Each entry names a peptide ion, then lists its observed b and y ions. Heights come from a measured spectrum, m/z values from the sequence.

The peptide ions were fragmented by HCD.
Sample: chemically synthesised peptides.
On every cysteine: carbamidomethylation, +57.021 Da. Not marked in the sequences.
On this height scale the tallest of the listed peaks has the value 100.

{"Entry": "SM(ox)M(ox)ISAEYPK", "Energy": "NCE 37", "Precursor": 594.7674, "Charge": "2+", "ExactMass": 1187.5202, "msms": [[147.113,15,"y1"],[235.075,46,"b2"],[244.166,100,"y2"],[382.110,23,"b3"],[407.229,31,"y3"],[477.734,1,"y8^2"],[495.194,2,"b4"],[536.271,8,"y4"],[551.251,1,"y9^2"],[582.226,1,"b5"],[607.309,10,"y5"],[653.263,1,"b6"],[694.341,44,"y6"],[782.306,1,"b7"],[807.425,19,"y7"],[954.460,11,"y8"]]}

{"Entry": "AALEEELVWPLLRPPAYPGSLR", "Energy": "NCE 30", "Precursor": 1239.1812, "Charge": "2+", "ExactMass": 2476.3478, "msms": [[175.119,68,"y1"],[256.166,10,"b3"],[288.203,9,"y2"],[385.208,10,"b4"],[514.251,12,"b5"],[529.309,17,"y5"],[643.293,47,"b6"],[692.373,17,"y6"],[718.922,17,"y13^2"],[756.377,44,"b7"],[811.962,32,"y14^2"],[855.446,42,"b8"],[861.496,11,"y15^2"],[918.038,55,"y16^2"],[957.515,100,"y9"],[982.559,33,"y17^2"],[1041.525,22,"b9"],[1047.081,44,"y18^2"],[1203.663,10,"y21^2"],[1436.837,21,"y13"],[1520.847,30,"b13"]]}

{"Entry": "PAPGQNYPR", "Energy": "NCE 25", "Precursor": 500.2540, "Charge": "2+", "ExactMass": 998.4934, "msms": [[169.097,13,"b2"],[175.119,1,"y1"],[266.150,1,"b3"],[272.172,1,"y2"],[323.171,1,"b4"],[339.172,1,"y5^2"],[416.209,100,"y7^2"],[435.235,1,"y3"],[451.230,1,"b5"],[451.728,8,"y8^2"],[549.278,1,"y4"],[565.273,1,"b6"],[677.337,1,"y5"],[728.336,1,"b7"],[734.358,3,"y6"],[831.411,28,"y7"],[902.448,2,"y8"]]}

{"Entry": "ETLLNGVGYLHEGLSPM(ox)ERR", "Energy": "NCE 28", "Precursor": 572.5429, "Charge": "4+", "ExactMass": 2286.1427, "msms": [[166.114,7,"y2^2"],[175.119,4,"y1"],[203.104,7,"y4^3"],[231.098,10,"b2"],[331.220,2,"y2"],[344.182,10,"b3"],[409.868,7,"y10^3"],[447.563,5,"y11^3"],[457.266,2,"b4"],[481.248,9,"y8^2"],[501.917,4,"y12^3"],[520.924,34,"y13^3"],[545.769,11,"y9^2"],[553.947,16,"y14^3"],[572.954,92,"y15^3"],[610.969,38,"y16^3"],[614.299,26,"y10^2"],[648.663,10,"y17^3"],[670.841,20,"y11^2"],[686.358,2,"y18^3"],[748.891,31,"b14^2"],[752.372,16,"y12^2"],[780.883,100,"y13^2"],[830.417,9,"y14^2"],[858.928,15,"y15^2"],[915.949,20,"y16^2"],[972.491,2,"y17^2"]]}

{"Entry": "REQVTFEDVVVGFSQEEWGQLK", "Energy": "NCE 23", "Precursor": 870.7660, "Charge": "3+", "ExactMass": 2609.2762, "msms": [[147.113,13,"y1"],[260.197,14,"y2"],[445.277,24,"y4"],[503.235,31,"b8^2"],[552.770,79,"y9^2"],[602.304,65,"b10^2"],[631.356,30,"y5"],[651.838,37,"b11^2"],[654.815,14,"y11^2"],[680.349,43,"b12^2"],[704.349,37,"y12^2"],[753.883,25,"y13^2"],[760.399,25,"y6"],[761.394,17,"b6"],[797.399,14,"b14^2"],[860.931,12,"y15^2"],[889.441,27,"y7"],[890.437,14,"b7"],[925.950,12,"b16^2"],[990.471,13,"b17^2"],[1005.464,37,"b8"],[1017.500,25,"y8"],[1083.510,15,"b18^2"],[1104.532,100,"y9"],[1203.600,57,"b10"],[1251.600,21,"y10"],[1302.669,23,"b11"],[1308.622,73,"y11"],[1359.690,21,"b12"],[1407.690,29,"y12"],[1593.791,9,"b14"]]}

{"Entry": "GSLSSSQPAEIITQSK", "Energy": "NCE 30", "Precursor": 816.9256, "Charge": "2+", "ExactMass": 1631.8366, "msms": [[145.061,4,"b2"],[147.113,11,"y1"],[234.145,10,"y2"],[258.145,6,"b3"],[345.177,10,"b4"],[362.203,7,"y3"],[432.209,4,"b5"],[463.251,26,"y4"],[493.779,6,"y9^2"],[519.241,3,"b6"],[576.335,17,"y5"],[647.299,4,"b7"],[689.419,12,"y6"],[818.462,6,"y7"],[889.499,5,"y8"],[986.552,100,"y9"],[1114.610,10,"y10"],[1201.642,17,"y11"],[1271.648,4,"b13"],[1288.674,15,"y12"],[1375.706,10,"y13"]]}

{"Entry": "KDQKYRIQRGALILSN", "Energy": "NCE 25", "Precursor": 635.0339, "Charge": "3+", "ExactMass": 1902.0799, "msms": [[133.061,75,"y1"],[220.093,74,"y2"],[244.129,8,"b2"],[333.177,12,"y3"],[500.283,2,"b4"],[608.849,3,"b9^2"],[672.878,2,"b11^2"],[702.410,4,"y12^2"],[729.420,10,"b12^2"],[766.457,4,"y13^2"],[785.962,36,"b13^2"],[830.486,21,"y14^2"],[842.504,100,"b14^2"],[843.505,30,"y8"],[886.021,47,"b15^2"],[888.000,42,"y15^2"]]}

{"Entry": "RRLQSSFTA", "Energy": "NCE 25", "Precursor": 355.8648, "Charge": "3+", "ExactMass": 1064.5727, "msms": [[191.103,12,"y2"],[321.196,6,"b5^2"],[364.712,67,"b6^2"],[438.246,100,"b7^2"],[488.770,54,"b8^2"],[728.416,3,"b6"],[875.485,3,"b7"]]}

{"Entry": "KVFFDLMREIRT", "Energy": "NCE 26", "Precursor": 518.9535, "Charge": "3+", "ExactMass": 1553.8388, "msms": [[120.066,1,"y1"],[228.171,2,"b2"],[276.167,1,"y2"],[375.239,1,"b3"],[389.251,1,"y3"],[403.221,1,"y6^2"],[459.763,6,"y7^2"],[517.277,1,"y8^2"],[518.293,1,"y4"],[519.284,100,"b8^2"],[583.805,1,"b9^2"],[590.811,4,"y9^2"],[637.334,1,"b5"],[640.347,1,"b10^2"],[664.345,34,"y10^2"],[713.879,22,"y11^2"],[718.398,1,"b11^2"],[750.419,1,"b6"]]}

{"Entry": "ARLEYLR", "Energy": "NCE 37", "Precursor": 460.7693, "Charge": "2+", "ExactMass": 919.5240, "msms": [[175.119,100,"y1"],[228.146,18,"b2"],[235.640,1,"b4^2"],[288.203,9,"y2"],[341.230,5,"b3"],[425.251,10,"y6^2"],[451.266,44,"y3"],[470.272,83,"b4"],[580.309,46,"y4"],[633.336,70,"b5"],[693.393,92,"y5"],[746.420,18,"b6"]]}

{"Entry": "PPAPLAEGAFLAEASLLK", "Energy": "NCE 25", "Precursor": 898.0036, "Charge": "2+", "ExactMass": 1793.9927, "msms": [[147.113,41,"y1"],[195.113,16,"b2"],[260.197,63,"y2"],[266.150,100,"b3"],[373.281,16,"y3"],[476.287,17,"b5"],[531.350,20,"y5"],[547.324,30,"b6"],[731.430,19,"y7"],[765.432,40,"y15^2"],[800.951,23,"y16^2"],[804.425,26,"b9"],[849.477,44,"y17^2"],[951.493,28,"b10"],[1064.578,30,"b11"],[1135.615,35,"b12"],[1248.683,23,"y12"],[1264.657,25,"b13"],[1529.857,37,"y15"]]}